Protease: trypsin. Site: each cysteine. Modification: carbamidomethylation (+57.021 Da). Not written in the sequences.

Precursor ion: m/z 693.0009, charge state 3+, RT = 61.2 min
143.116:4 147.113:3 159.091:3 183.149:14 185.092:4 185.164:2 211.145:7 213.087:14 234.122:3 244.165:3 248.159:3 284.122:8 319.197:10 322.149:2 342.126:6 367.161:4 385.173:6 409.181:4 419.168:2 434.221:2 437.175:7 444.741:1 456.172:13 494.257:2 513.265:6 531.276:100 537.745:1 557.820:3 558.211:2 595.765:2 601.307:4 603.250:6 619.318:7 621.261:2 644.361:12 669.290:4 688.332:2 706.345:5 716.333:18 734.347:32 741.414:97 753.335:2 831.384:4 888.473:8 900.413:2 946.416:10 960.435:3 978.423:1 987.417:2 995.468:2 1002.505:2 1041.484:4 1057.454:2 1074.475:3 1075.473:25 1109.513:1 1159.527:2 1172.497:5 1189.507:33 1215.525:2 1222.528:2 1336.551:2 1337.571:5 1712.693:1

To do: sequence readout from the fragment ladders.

The precursor's neutral mass is 2075.981 Da, given m/z 693.0009 and charge 3+.

From the C-terminus, the y series, with water plus one proton (19.018) as its origin:
y1 147.113: +128.095 = K
y2 248.159: +101.046 = T
y3 319.197: +71.038 = A
y4 434.221: +115.024 = D
y5 531.276: +97.055 = P
y6 644.361: +113.085 = L/I
y7 741.414: +97.053 = P
y8 888.473: +147.059 = F
Step from the final y ion to the whole peptide (MH+): 1188.52 = a stretch that the mass alone does not identify

From the N-terminus, the b series, with one proton (1.007) as its origin:
b2 213.087: +212.080 = a gap that fits D + P (order open)
b4 437.175: +224.088 = a gap that fits H + S (order open)
b6 621.261: +184.086 = a gap that fits P + S (order open)
b7 734.347: +113.086 = L/I
b8 831.384: +97.037 = P
b9 946.416: +115.032 = D
b10 1075.473: +129.057 = E
b11 1189.507: +114.034 = N

These steps get as far as <212.080><224.088><184.086>LPDENFPLPDATK, leaving the gaps open. L = Leu or Ile.

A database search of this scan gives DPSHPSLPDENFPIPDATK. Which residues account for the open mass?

Gap 212.080 -> DP (212.080)
Gap 224.088 -> SH (224.091)
Gap 184.086 -> PS (184.085)
The peptide's calculated mass is 2075.980 Da.

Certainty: 99%
Ions assigned: 147.113 is y1; 183.149 is int LP-CO; 185.092 is a2; 211.145 is int LP; 213.087 is b2; 248.159 is y2; 284.122 is int PDA; 319.197 is y3; 322.149 is int PSH; 342.126 is int PDE; 385.173 is int PDAT; 409.181 is a4; 419.168 is b4-H2O; 434.221 is y4; 437.175 is b4; 444.741 is y8++; 456.172 is int PDEN; 494.257 is int PIPDA; 513.265 is y5-H2O; 531.276 is y5; 603.250 is b6-H2O; 619.318 is int PSHPSL; 621.261 is b6; 644.361 is y6; 706.345 is a7; 716.333 is b7-H2O; 734.347 is b7; 741.414 is y7; 831.384 is b8; 888.473 is y8; 946.416 is b9; 1057.454 is b10-H2O; 1075.473 is b10; 1172.497 is b11-NH3; 1189.507 is b11